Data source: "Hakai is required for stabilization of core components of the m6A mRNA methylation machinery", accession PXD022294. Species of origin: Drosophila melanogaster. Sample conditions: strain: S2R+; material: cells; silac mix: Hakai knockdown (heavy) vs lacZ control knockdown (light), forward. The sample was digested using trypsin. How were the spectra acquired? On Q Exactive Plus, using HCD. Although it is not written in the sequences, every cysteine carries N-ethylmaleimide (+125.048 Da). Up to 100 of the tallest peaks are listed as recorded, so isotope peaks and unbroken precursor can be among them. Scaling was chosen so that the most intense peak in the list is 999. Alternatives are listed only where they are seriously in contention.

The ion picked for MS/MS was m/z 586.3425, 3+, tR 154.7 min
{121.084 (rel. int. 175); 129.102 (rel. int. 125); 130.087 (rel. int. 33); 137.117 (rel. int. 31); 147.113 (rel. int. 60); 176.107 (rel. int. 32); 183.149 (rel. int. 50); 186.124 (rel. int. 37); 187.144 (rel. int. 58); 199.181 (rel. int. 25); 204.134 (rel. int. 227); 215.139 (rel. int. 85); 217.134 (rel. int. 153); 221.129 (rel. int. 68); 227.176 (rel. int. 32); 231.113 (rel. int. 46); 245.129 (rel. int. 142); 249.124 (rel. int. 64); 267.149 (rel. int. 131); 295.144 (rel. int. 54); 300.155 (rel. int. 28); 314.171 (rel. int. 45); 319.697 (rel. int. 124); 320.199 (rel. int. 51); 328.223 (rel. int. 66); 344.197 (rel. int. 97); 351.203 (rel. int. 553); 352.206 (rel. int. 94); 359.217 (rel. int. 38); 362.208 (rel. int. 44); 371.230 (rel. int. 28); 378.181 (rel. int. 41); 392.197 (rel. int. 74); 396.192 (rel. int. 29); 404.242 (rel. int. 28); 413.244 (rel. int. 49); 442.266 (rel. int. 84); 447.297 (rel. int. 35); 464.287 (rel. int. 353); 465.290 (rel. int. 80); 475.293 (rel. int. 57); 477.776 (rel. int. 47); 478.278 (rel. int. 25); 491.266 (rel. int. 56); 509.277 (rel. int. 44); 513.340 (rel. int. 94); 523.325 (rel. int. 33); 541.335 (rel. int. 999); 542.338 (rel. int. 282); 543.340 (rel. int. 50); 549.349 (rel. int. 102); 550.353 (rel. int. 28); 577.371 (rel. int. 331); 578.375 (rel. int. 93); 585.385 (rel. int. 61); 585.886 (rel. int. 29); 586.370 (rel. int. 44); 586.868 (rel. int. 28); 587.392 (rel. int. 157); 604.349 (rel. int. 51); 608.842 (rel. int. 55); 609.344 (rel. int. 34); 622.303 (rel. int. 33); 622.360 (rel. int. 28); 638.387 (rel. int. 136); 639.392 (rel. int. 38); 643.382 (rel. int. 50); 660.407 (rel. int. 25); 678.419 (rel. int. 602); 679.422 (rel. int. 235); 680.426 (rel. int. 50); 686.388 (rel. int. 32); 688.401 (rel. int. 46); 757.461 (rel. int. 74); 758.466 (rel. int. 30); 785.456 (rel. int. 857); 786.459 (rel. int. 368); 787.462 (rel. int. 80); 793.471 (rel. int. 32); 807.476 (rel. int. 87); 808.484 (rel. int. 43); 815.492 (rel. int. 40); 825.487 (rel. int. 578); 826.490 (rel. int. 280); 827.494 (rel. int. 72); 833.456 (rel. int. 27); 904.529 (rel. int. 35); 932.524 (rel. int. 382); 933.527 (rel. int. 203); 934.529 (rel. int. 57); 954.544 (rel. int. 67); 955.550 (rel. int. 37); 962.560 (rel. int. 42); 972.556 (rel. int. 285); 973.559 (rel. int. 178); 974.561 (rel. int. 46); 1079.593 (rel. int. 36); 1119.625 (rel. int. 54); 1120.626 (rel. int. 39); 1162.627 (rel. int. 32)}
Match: KLEAVPFFFTLIFGK, probability 0.99
PTMs: none | Precursor error: +5.3 ppm | Intensity explained: 90% | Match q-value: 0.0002 | Precursor neutral mass: 1756.006 Da | Residues the ladder does not order: K1-E3
Peak assignments:
mz,ion
147.113,y1
204.134,y2
351.203,y3
176.107,y3²⁺
464.287,y4
577.371,y5
678.419,y6
825.487,y7
413.244,y7²⁺
972.556,y8
1119.625,y9
608.842,y10²⁺
371.230,b3
442.266,b4
541.335,b5
638.387,b6
319.697,b6²⁺
785.456,b7
932.524,b8
1079.593,b9
129.102,y1-H2O
130.087,y1-NH3
186.124,y2-H2O
660.407,y6-H2O
807.476,y7-H2O
404.242,y7-H2O²⁺
954.544,y8-H2O
477.776,y8-H2O²⁺
523.325,b5-H2O
1162.627,b10-H2O
513.340,a5
757.461,a7
904.529,a8
187.144,int. TL-CO
199.181,int. LI-CO
215.139,int. TL
217.134,int. PF-CO
221.129,int. FT-CO
227.176,int. LI
231.113,int. FT-H2O
245.129,int. PF
249.124,int. FT
267.149,int. FF-CO
295.144,int. FF
300.155,int. EAV
314.171,int. LEA
328.223,int. TLI
344.197,int. VPF
362.208,int. FTL
378.181,int. FFT-H2O
392.197,int. PFF
396.192,int. FFT
475.293,int. FTLI
491.266,int. VPFF
509.277,int. FFTL
320.199,b6²⁺ M+1
352.206,y3 M+1
465.290,y4 M+1
478.278,y8-H2O²⁺ M+1
542.338,b5 M+1
543.340,b5 M+2
578.375,y5 M+1
609.344,y10²⁺ M+1
639.392,b6 M+1
679.422,y6 M+1
680.426,y6 M+2
758.466,a7 M+1
786.459,b7 M+1
787.462,b7 M+2
808.484,y7-H2O M+1
826.490,y7 M+1
827.494,y7 M+2
933.527,b8 M+1
934.529,b8 M+2
955.550,y8-H2O M+1
973.559,y8 M+1
974.561,y8 M+2
1120.626,y9 M+1